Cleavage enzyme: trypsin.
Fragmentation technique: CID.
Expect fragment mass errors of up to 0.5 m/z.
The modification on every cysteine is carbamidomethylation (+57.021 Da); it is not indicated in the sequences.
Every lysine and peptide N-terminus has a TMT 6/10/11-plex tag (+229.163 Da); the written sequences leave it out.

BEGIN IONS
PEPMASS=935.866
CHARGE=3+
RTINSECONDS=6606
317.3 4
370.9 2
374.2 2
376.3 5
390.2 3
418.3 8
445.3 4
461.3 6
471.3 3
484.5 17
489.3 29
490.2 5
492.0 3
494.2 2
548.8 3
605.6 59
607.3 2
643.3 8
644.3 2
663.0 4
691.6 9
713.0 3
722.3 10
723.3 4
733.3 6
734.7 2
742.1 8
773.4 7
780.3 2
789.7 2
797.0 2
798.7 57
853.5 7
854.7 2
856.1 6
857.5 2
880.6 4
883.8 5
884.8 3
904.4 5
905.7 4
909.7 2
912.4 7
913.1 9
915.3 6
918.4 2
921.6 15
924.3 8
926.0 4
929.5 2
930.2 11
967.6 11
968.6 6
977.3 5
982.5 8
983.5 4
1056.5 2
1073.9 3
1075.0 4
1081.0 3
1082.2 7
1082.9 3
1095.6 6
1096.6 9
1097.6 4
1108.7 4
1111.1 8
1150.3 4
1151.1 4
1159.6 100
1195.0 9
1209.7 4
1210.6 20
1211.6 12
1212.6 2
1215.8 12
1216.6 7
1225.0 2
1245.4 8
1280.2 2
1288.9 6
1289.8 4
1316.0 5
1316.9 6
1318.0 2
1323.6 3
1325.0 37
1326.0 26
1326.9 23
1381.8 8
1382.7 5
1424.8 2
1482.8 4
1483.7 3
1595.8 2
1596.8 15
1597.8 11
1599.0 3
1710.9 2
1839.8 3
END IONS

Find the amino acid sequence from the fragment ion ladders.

Precursor m/z = 935.866, charge = 3+, neutral mass = 2804.576 Da.

From the C-terminus, the y series, with water plus one proton (19.018) as its origin:
y1 376.3: +357.3 = K(+229.16)
y3 880.6: +504.3 = a gap that could be F + K(+229.16), or K(+229.16) + M(+15.99)
y4 967.6: +87.0 = S
y5 1096.6: +129.0 = E
y6 1209.7: +113.1 = L/I
y7 1325.0: +115.3 = D
y8 1381.8: +56.8 = G
y9 1482.8: +101.0 = T
y10 1595.8: +113.0 = L/I
y11 1710.9: +115.1 = D
From the final y ion to the whole peptide (MH+): 1094.7 = residues left unassigned

The b ladder begins at 1.007 (a proton) and is read from the N-terminus:
b2 418.3: +417.3 = a gap that could be G + M, or S + T, after taking off the terminal +229.16
b3 489.3: +71.0 = A
b5 643.3: +154.0 = a gap that could be G + P
b7 853.5: +210.2 = a gap that could be L/I + P
b8 982.5: +129.0 = E
b9 1095.6: +113.1 = L/I
b10 1210.6: +115.0 = D
b12 1424.8: +214.2 = a gap that could be D + V, or L/I + T
b14 1596.8: +172.0 = a gap that could be A + T, or D + G

That gives [gap 417.3]A[gap 154.0][gap 210.2]ELDLTGDLES[gap 504.3]K; these steps do not settle the rest. Mass does not tell L from I, so L stands for either.

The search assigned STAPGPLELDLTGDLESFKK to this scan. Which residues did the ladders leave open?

Gap 417.3 -> (tmt)-ST (417.243)
Gap 154.0 -> PG (154.074)
Gap 210.2 -> PL (210.137)
Gap 504.3 -> FK(tmt) (504.326)
Its calculated mass is 2804.578 Da, and the precursor gives 2804.576.

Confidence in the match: high, 99%
Ions assigned: y17 2+ 1159.6; b10 2+ or y6 2+ 605.6; y10 2+ or b14 2+ 798.7; y7 1325.0; b3 489.3; y7 M+1 1326.0; b10 1210.6; y4 2+ 484.5; b14 1596.8; b10 M+1 1211.6; b19 2+ 1215.8; b14 M+1 1597.8; y4 967.6; p-H2O 3+ 930.2; b6-H2O 722.3; y18 2+ 1195.0; y5 1096.6; y8 2+ 691.6; b5 643.3; y16 2+ 1111.1; y19 2+ 1245.4; b8 982.5; y8 1381.8; b2 418.3; y15 2+ 1082.2; b7 853.5; y4 M+1 968.6; a3 461.3; b9 1095.6; y11 2+ 856.1; b3 M+1 490.2; y13 2+ 977.3; y1 376.3; y8 M+1 1382.7; y3 880.6; b8 M+1 983.5; y5 M+1 1097.6; y6 1209.7; y9 1482.8; b6-H2O M+1 723.3; y9 M+1 1483.7; b3-H2O 471.3; b12 2+ 713.0; a2 390.2; y10 1595.8; b12 1424.8; b5 M+1 644.3; y11 1710.9